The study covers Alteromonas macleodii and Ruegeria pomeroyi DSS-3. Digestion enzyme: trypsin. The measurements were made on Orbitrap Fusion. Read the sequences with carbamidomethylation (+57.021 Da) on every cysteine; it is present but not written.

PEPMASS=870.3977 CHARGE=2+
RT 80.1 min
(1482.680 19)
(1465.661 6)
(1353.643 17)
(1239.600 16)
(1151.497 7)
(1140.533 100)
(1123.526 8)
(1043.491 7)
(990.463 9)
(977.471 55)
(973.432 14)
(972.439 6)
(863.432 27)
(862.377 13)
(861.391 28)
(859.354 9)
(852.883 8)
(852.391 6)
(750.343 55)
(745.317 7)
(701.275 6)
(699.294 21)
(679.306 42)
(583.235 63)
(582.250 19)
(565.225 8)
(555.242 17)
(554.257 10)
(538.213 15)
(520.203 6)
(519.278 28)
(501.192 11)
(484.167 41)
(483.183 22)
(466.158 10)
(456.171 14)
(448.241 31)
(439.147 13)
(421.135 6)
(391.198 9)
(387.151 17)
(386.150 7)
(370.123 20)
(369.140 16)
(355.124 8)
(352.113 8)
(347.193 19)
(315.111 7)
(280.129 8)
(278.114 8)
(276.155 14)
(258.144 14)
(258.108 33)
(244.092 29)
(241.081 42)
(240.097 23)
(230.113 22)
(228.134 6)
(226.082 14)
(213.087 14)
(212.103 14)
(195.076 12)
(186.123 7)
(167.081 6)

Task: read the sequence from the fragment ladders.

The precursor at m/z 870.3977 with charge 2+ has a neutral mass of 1738.781 Da.

The y ladder begins at 19.018 (water plus a proton) and is read from the C-terminus:
y2 276.155: +257.137 = possibly E + K, or R + T
y3 347.193: +71.038 = A
y4 448.241: +101.048 = T
y5 519.278: +71.037 = A
y6 679.306: +160.028 = C(+57.02)
y7 750.343: +71.037 = A
y8 863.432: +113.089 = L/I
y9 977.471: +114.039 = N
y10 1140.533: +163.062 = Y
y11 1239.600: +99.067 = V
y12 1353.643: +114.043 = N
y13 1482.680: +129.037 = E
From the last y ion to the intact peptide (MH+): 257.11 = possibly A + W, or E + Q

b series | from N-terminus | start H+ (1.007):
b2 258.108: +257.101 = possibly A + W, or C(+57.02) + P, or E + Q
b3 387.151: +129.043 = E
b4 501.192: +114.041 = N

These singly charged ions give only part of the sequence: (257.101 Da)ENVYNLACATA(257.137 Da). Each L may be isoleucine.

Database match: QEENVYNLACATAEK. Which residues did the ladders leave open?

QE accounts for the 257.101 gap (calc. 257.101).
EK accounts for the 257.137 gap (calc. 257.138).
Its calculated mass is 1738.783 Da, and the precursor gives 1738.781.

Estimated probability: 0.99
Annotated peaks: 226.082 internal-EN-H2O, 228.134 internal-NL, 230.113 a2, 240.097 b2-H2O, 241.081 b2-NH3, 244.092 internal-EN, 258.108 b2, 258.144 y2-H2O, 276.155 y2, 278.114 internal-YN, 347.193 y3, 369.140 b3-H2O, 370.123 b3-NH3, 387.151 b3, 391.198 internal-YNL, 448.241 y4, 483.183 b4-H2O, 484.167 b4-NH3, 501.192 b4, 519.278 y5, 582.250 b5-H2O, 583.235 b5-NH3, 679.306 y6, 745.317 b6-H2O, 750.343 y7, 859.354 b7-H2O, 861.391 prec-H2O^2, 863.432 y8, 972.439 b8-H2O, 973.432 b8-NH3, 977.471 y9, 1140.533 y10, 1239.600 y11, 1353.643 y12, 1465.661 y13-NH3, 1482.680 y13